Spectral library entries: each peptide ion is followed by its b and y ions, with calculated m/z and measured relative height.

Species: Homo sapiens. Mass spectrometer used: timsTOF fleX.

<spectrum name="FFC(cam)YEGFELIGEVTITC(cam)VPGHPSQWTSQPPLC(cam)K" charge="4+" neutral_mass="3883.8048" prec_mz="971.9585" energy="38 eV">
<x>930.47 1363.60 804.30 618.24 420.23 1097.03 714.85</x>
<relInt>1.000 0.905 0.810 0.540 0.508 0.286 0.159</relInt>
<annotation>"y8+" "b11+" "b6+" "b4+" "y3+" "y19++" "y12++"</annotation>
</spectrum>

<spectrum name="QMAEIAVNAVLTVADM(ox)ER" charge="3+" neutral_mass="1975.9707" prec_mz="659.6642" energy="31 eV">
<x>928.46 950.46 637.26 743.38 573.27 837.38 644.31 857.42 1049.53 1027.52 736.33 859.44</x>
<relInt>1.000 0.984 0.938 0.861 0.784 0.708 0.584 0.538 0.231 0.169 0.154 0.138</relInt>
<annotation>"b9+" "y8+" "y5+" "b7+" "b5+" "y7+" "b6+" "b8+" "y9+" "b10+" "y6+" "y16++"</annotation>
</spectrum>

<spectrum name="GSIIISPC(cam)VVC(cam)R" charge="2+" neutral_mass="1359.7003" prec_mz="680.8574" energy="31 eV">
<x>790.37 877.40 571.34 990.49 434.22 258.14 1103.57 693.32 371.23 484.31</x>
<relInt>1.000 1.000 0.609 0.548 0.539 0.383 0.374 0.330 0.191 0.096</relInt>
<annotation>"y6+" "y7+" "b6+" "y8+" "y3+" "b3+" "y9+" "y5+" "b4+" "b5+"</annotation>
</spectrum>

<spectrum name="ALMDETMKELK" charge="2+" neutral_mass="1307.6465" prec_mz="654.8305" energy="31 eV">
<x>993.49 316.17 749.42 1049.46 1124.53 648.37 878.47 517.33 1162.55</x>
<relInt>1.000 0.716 0.659 0.545 0.477 0.455 0.455 0.432 0.330</relInt>
<annotation>"y8+" "b3+" "y6+" "b9+" "y9+" "y5+" "y7+" "y4+" "b10+"</annotation>
</spectrum>

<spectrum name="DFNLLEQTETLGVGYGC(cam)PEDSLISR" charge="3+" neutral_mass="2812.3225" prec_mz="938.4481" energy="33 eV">
<x>677.31 375.24 977.46 726.84 603.31 1162.56 538.76 648.80 755.35 575.35 732.36 1090.51 862.42 490.23 1106.02 1076.50 1509.70 811.90 1219.10 262.15 458.74 1133.53 1191.55 1460.73 916.47</x>
<relInt>1.000 0.974 0.936 0.897 0.833 0.808 0.730 0.641 0.628 0.615 0.577 0.513 0.474 0.462 0.436 0.397 0.346 0.333 0.333 0.308 0.244 0.244 0.167 0.154 0.128</relInt>
<annotation>"y12++" "y3+" "y18++" "y13++" "b5+" "y21++" "y9++" "y11++" "y14++" "y5+" "b6+" "b9+" "y16++" "b4+" "y20++" "y9+" "y14+" "y15++" "y22++" "y2+" "y8++" "y10+" "b10+" "b13+" "y8+"</annotation>
</spectrum>

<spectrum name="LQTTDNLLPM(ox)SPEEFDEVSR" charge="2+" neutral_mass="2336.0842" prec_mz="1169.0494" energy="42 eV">
<x>786.40 343.20 899.48 881.40 1438.62 605.29 1194.53</x>
<relInt>1.000 0.843 0.667 0.627 0.510 0.490 0.471</relInt>
<annotation>"b7+" "b3+" "b8+" "y7+" "y12+" "y5+" "y10+"</annotation>
</spectrum>

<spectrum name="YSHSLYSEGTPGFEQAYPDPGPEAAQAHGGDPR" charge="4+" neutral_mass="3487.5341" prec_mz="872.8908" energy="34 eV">
<x>786.36 877.89 778.34 959.42 713.82 737.84 1113.98 903.41 967.44 631.80 1031.96 867.90 709.34 588.28 1125.48 1426.63 1182.54 388.16 837.40 638.30 1024.44 1222.54 680.32 1474.67</x>
<relInt>1.000 0.885 0.865 0.750 0.719 0.719 0.625 0.531 0.510 0.458 0.458 0.427 0.385 0.333 0.271 0.271 0.260 0.250 0.229 0.219 0.198 0.115 0.104 0.104</relInt>
<annotation>"y16++" "b16++" "b14++" "b17++" "b13++" "y15++" "b20++" "y18++" "y19++" "y13++" "y20++" "y17++" "y7+" "b5+" "b10+" "b13+" "y23++" "b3+" "y8+" "y6+" "b9+" "b11+" "y14++" "y15+"</annotation>
</spectrum>

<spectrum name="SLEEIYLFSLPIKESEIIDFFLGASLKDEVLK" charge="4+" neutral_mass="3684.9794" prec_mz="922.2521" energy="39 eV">
<x>1077.07 1246.19 1002.58 459.21 904.51 1141.12 844.51 735.36 1059.60 875.47 330.17</x>
<relInt>1.000 0.887 0.704 0.690 0.620 0.563 0.507 0.451 0.338 0.324 0.197</relInt>
<annotation>"y19++" "y22++" "y9+" "b4+" "y16++" "y20++" "y7+" "b6+" "y10+" "b15++" "b3+"</annotation>
</spectrum>